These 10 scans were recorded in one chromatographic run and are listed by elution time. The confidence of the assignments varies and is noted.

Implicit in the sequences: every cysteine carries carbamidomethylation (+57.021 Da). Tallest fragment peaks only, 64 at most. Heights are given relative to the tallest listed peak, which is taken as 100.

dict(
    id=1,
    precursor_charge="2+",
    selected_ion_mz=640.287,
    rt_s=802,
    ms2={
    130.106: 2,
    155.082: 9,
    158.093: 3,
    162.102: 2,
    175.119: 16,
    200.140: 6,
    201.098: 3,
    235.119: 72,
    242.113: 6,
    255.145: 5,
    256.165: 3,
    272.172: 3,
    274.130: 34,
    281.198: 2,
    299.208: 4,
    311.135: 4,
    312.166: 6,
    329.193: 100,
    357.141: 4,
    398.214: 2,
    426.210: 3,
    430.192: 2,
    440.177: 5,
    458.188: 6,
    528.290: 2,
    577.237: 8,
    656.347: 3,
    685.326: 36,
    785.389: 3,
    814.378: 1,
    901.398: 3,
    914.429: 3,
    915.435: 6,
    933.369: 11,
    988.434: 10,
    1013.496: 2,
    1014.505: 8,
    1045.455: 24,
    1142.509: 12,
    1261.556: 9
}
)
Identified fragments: 155.082 (int PG) | 158.093 (y1-NH3) | 175.119 (y1) | 235.119 (b2) | 242.113 (int PGS) | 255.145 (y2-NH3) | 272.172 (y2) | 274.130 (b3-H2O) | 312.166 (y3-NH3) | 329.193 (y3) | 357.141 (int PGSD) | 426.210 (y4-H2O) | 458.188 (int PGSSE) | 577.237 (b6-H2O) | 685.326 (y7) | 901.398 (y9) | 933.369 (b10-H2O) | 988.434 (y10) | 1045.455 (y11) | 1142.509 (y12)
Peptide: HPGSSEPGSDGPR
Assignment confidence: 0.99
Close rivals: none
Backbone bonds with an ion: 8 of 12 | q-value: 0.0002 | Observed mass: 1278.559 Da | Residues whose order the peaks leave open: S5-E6, P7-D10

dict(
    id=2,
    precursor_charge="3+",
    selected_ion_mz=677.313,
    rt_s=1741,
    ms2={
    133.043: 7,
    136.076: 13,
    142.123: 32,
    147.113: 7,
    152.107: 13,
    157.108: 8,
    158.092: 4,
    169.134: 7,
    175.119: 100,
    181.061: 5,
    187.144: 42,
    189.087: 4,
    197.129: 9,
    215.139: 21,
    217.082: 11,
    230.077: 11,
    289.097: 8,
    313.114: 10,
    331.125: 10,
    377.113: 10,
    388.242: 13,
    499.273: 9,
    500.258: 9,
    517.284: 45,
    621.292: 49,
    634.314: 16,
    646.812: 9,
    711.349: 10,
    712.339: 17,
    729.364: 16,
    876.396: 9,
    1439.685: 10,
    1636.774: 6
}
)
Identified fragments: 133.043 (immonium C(cam)) | 157.108 (y1-H2O) | 158.092 (y1-NH3) | 175.119 (y1) | 187.144 (a2) | 189.087 (int TD-CO) | 197.129 (b2-H2O) | 215.139 (b2) | 217.082 (int TD) | 230.077 (int DN) | 289.097 (int CAG) | 313.114 (int TDN-H2O) | 331.125 (int TDN) | 377.113 (int DNM(ox)) | 388.242 (y3) | 499.273 (y4-H2O) | 500.258 (y4-NH3) | 517.284 (y4) | 646.812 (y11^2+) | 711.349 (y6-H2O) | 712.339 (y6-NH3) | 729.364 (y6) | 1439.685 (y12) | 1636.774 (y14-CH4SO)
Peptide: ITDNM(ox)FCAGFKPDEGRR
Assignment confidence: 0.90
Close rivals: none
Backbone bonds with an ion: 7 of 16 | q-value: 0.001 | Observed mass: 2028.917 Da | Residues whose order the peaks leave open: I1-T2, D3-M5, C7-K11, P12-D13, G15-R16

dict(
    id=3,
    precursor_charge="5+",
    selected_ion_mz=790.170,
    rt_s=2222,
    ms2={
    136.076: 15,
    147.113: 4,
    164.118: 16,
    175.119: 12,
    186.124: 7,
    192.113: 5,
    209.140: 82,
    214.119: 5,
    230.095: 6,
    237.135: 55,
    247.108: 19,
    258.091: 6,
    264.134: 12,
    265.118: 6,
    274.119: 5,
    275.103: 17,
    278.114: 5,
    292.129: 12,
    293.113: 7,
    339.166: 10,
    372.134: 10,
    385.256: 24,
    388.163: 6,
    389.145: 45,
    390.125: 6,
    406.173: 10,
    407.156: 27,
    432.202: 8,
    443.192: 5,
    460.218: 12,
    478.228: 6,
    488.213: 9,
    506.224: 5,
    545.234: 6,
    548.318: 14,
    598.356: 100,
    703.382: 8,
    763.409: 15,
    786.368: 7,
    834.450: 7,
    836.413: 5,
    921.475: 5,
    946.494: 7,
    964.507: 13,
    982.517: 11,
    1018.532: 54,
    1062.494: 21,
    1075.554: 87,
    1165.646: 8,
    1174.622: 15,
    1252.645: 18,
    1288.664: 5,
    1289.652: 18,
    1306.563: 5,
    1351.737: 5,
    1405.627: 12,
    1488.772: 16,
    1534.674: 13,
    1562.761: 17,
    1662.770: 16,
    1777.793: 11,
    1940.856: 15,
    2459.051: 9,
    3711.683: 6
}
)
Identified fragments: 136.076 (immonium Y) | 175.119 (y1) | 209.140 (a2) | 237.135 (b2) | 372.134 (int PCN) | 432.202 (y3) | 460.218 (int PSQF) | 786.368 (y6-NH3) | 1062.494 (y8) | 1165.646 (b10) | 1306.563 (y10) | 1405.627 (y11) | 1488.772 (b13) | 1534.674 (y12) | 1662.770 (y13) | 1777.793 (y14) | 1940.856 (y15) | 2459.051 (y19)
Peptide: HVSLLRPSQFHGEPCNFYDKEVEDCVTNRPCR
Assignment confidence: 0.90
Close rivals: none
Backbone bonds with an ion: 12 of 31 | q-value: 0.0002 | Observed mass: 3945.814 Da | Residues whose order the peaks leave open: H1-V2, S3-F10, H11-E13, P14-F17, E23-D24, C25-R29, P30-C31

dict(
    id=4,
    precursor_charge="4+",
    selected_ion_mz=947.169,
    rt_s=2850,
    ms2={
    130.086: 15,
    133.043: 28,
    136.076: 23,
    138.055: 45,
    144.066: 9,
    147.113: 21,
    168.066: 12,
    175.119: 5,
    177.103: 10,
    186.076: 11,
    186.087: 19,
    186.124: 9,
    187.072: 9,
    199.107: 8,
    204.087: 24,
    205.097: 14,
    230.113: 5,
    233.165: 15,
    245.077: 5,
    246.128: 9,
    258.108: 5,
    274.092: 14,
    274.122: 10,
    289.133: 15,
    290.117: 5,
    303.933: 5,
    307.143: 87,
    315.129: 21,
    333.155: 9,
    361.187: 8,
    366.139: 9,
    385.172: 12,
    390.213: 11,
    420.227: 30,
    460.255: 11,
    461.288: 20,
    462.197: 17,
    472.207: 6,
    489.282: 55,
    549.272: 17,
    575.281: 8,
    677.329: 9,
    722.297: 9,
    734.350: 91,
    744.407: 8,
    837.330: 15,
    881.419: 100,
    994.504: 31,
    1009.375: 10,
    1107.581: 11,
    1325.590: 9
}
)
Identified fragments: 130.086 (y1-NH3) | 133.043 (immonium C(cam)) | 136.076 (immonium Y) | 147.113 (y1) | 177.103 (int GF-CO) | 186.087 (int GQ) | 186.124 (b2) | 187.072 (int GE) | 199.107 (int PT) | 205.097 (int GF) | 230.113 (int QE-CO) | 245.077 (int DE) | 246.128 (int CL-CO) | 258.108 (int QE) | 274.122 (int CL) | 289.133 (y2-H2O) | 290.117 (y2-NH3) | 307.143 (y2) | 315.129 (int GQE) | 333.155 (int FGQ) | 385.172 (int PTGE) | 390.213 (b4) | 420.227 (y3) | 461.288 (a5) | 462.197 (int FGQE) | 472.207 (int PTGES) | 489.282 (b5) | 549.272 (y4) | 677.329 (y5) | 734.350 (y6) | 744.407 (b8) | 881.419 (y7) | 994.504 (y8) | 1107.581 (y9) | 1325.590 (b13)
Peptide: GKGFVPTGESSYDGDGENYKDADECLLFGQEICK
Assignment confidence: 0.90
Close rivals: none
Backbone bonds with an ion: 14 of 33 | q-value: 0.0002 | Observed mass: 3784.647 Da | Residues whose order the peaks leave open: G1-K2, G3-F4, P6-G8, E9-D13, G14-C25

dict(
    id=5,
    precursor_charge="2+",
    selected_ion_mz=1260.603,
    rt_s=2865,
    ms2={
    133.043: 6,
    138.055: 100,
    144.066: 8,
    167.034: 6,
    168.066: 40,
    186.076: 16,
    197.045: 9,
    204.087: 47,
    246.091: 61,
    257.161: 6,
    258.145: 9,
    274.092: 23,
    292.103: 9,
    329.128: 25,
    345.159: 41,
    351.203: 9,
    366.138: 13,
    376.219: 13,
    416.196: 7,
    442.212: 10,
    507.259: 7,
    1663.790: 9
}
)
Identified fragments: 133.043 (immonium C(cam)) | 246.091 (b2) | 257.161 (y2-H2O) | 258.145 (y2-NH3) | 329.128 (int PAC) | 345.159 (b3) | 376.219 (y3) | 416.196 (b4) | 442.212 (int PACL) | 507.259 (y4) | 1663.790 (y14)
Peptide: MNVAPACLPEKDWAESTLMTQK
Assignment confidence: 0.90
Close rivals: none
Backbone bonds with an ion: 6 of 21 | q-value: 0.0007 | Observed mass: 2519.191 Da | Residues whose order the peaks leave open: M1-N2, P5-L8, P9-L18, T20-K22

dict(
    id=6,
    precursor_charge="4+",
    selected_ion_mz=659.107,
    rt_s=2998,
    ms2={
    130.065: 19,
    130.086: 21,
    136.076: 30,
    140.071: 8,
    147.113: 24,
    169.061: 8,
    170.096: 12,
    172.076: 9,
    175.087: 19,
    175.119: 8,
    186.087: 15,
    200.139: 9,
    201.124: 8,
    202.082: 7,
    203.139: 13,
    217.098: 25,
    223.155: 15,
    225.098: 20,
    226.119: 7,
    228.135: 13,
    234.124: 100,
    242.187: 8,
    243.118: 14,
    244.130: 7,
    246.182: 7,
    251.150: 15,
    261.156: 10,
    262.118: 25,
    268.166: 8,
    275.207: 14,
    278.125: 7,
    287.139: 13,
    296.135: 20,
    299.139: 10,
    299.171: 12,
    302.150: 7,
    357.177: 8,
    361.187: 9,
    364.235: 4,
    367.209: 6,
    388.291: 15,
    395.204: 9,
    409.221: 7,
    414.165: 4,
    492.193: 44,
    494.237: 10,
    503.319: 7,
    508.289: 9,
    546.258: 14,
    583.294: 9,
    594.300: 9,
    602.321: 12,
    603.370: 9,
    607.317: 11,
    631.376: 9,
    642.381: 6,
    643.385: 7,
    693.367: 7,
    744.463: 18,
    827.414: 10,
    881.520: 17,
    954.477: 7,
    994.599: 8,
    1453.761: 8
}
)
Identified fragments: 130.086 (y1-NH3) | 147.113 (y1) | 234.124 (a2) | 262.118 (b2) | 275.207 (y2) | 278.125 (int ASH-H2O) | 296.135 (int ASH) | 299.171 (int IAN) | 357.177 (int IQD) | 361.187 (b3) | 364.235 (int LHI) | 388.291 (y3) | 395.204 (int VASH) | 409.221 (int ASHI) | 494.237 (int HIQD) | 503.319 (y4) | 631.376 (y5) | 744.463 (y6) | 881.520 (y7) | 954.477 (b9) | 994.599 (y8) | 1453.761 (y12)
Peptide: NFVASHIANILNSEELHIQDLKK
Assignment confidence: 0.99
Close rivals: none
Backbone bonds with an ion: 12 of 22 | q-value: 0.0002 | Observed mass: 2632.399 Da | Residues whose order the peaks leave open: N1-F2, A4-N9, N12-E15

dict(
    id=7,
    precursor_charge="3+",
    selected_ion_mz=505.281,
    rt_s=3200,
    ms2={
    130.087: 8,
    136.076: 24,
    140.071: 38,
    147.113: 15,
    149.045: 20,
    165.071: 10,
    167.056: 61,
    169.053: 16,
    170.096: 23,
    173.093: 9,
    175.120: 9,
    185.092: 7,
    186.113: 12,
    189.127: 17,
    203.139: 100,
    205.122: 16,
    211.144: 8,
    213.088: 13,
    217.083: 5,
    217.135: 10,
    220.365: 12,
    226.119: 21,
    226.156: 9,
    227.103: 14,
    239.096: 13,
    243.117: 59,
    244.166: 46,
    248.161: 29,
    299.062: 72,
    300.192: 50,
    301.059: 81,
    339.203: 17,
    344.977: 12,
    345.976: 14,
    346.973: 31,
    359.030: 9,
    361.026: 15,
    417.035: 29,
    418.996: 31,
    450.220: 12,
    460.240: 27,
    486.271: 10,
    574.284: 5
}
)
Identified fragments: 130.087 (y1-NH3) | 147.113 (y1) | 173.093 (y3-H2O^2+) | 211.144 (b2) | 248.161 (y2) | 339.203 (b3) | 460.240 (y4) | 574.284 (y5)
Peptide: IPQLFVEINPDTK
Assignment confidence: 0.90
Close rivals: none
Backbone bonds with an ion: 6 of 12 | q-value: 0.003 | Observed mass: 1512.821 Da | Residues whose order the peaks leave open: I1-P2, L4-I8, P10-D11

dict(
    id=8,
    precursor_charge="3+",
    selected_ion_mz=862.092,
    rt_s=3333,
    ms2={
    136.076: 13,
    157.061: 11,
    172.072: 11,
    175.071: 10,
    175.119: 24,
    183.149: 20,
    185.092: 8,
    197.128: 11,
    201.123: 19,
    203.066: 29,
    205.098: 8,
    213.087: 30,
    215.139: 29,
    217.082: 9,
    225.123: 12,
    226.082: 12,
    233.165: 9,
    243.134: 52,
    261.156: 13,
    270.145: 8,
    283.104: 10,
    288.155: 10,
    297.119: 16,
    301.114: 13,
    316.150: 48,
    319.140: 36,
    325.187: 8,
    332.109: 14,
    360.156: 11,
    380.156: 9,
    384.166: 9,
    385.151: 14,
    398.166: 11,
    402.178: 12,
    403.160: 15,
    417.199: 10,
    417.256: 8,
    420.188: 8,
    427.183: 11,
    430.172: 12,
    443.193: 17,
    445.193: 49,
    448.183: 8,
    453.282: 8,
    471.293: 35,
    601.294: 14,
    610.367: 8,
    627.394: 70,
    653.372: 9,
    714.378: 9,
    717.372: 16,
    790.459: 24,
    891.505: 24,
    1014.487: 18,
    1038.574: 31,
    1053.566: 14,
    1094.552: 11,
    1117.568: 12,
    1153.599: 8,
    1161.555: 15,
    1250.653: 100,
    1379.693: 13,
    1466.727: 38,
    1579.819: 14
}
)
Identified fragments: 136.076 (immonium Y) | 172.072 (int NG) | 175.071 (a2) | 175.119 (y1) | 185.092 (int PD-CO) | 201.123 (int IS) | 203.066 (b2) | 205.098 (int GF) | 213.087 (int PD) | 215.139 (int IE-CO) | 217.082 (int SE) | 225.123 (int IE-H2O) | 243.134 (int IE) | 283.104 (int ENG-H2O) | 288.155 (a3) | 301.114 (int ENG) | 316.150 (b3) | 319.140 (int NGF) | 325.187 (int PLN) | 360.156 (int PDF) | 417.199 (a4) | 417.256 (y3) | 427.183 (b4-H2O) | 445.193 (b4) | 448.183 (int ENGF) | 453.282 (int PLNK) | 610.367 (y5-NH3) | 627.394 (y5) | 790.459 (y6) | 891.505 (y7) | 1038.574 (y8) | 1153.599 (y9) | 1250.653 (y10) | 1379.693 (y11) | 1466.727 (y12) | 1579.819 (y13)
Peptide: SDIEIENGFISEPDFTYPLNKR
Assignment confidence: 0.99
Close rivals: none
Backbone bonds with an ion: 14 of 21 | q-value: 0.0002 | Observed mass: 2583.254 Da | Residues whose order the peaks leave open: S1-D2, I5-F9, P18-L19, N20-K21

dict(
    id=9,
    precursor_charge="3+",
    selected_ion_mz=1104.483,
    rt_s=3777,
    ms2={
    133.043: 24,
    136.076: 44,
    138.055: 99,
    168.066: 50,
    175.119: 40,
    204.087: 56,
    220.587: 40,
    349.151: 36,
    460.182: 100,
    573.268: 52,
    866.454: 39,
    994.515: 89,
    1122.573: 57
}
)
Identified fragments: 133.043 (immonium C(cam)) | 136.076 (immonium Y) | 175.119 (y1) | 349.151 (int GYQ) | 460.182 (b4) | 573.268 (b5) | 866.454 (y7) | 994.515 (y9) | 1122.573 (y10)
Peptide: (pyro)-QGYQLAEDGHTCTDIDECIQGAGILCTFR
Assignment confidence: 0.60
Close rivals: other (confidence 0.40)
Observed mass: 3310.427 Da

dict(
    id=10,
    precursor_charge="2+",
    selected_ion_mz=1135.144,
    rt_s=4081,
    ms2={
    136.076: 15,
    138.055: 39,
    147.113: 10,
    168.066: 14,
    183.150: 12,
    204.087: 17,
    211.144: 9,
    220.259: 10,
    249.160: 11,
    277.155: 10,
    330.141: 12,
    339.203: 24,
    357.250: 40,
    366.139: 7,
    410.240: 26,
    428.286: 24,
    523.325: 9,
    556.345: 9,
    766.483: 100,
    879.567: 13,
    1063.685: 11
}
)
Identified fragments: 136.076 (immonium Y) | 147.113 (y1) | 183.150 (int IP-CO) | 211.144 (int IP) | 249.160 (a2) | 277.155 (b2) | 330.141 (int SNQ) | 339.203 (int PLQ) | 357.250 (y3) | 410.240 (int PLQA) | 428.286 (y4) | 556.345 (y5) | 766.483 (y7) | 879.567 (y8) | 1063.685 (y10)
Peptide: IYSNQSALESLALIPLQAPLK
Assignment confidence: 0.90
Close rivals: none
Backbone bonds with an ion: 8 of 20 | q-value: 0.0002 | Observed mass: 2268.273 Da | Residues whose order the peaks leave open: I1-Y2, S3-L11, A12-L13, P15-L16, P19-L20

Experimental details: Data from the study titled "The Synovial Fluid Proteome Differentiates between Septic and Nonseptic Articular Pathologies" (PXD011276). Taxonomy: Equus caballus. Sample conditions: material: synovial fluid; health: osteochondrosis; extract: ProteoMiner low-abundance protein enrichment, on-bead tryptic digest. Peptides were produced with trypsin as the protease. Acquisition instrument: Q Exactive.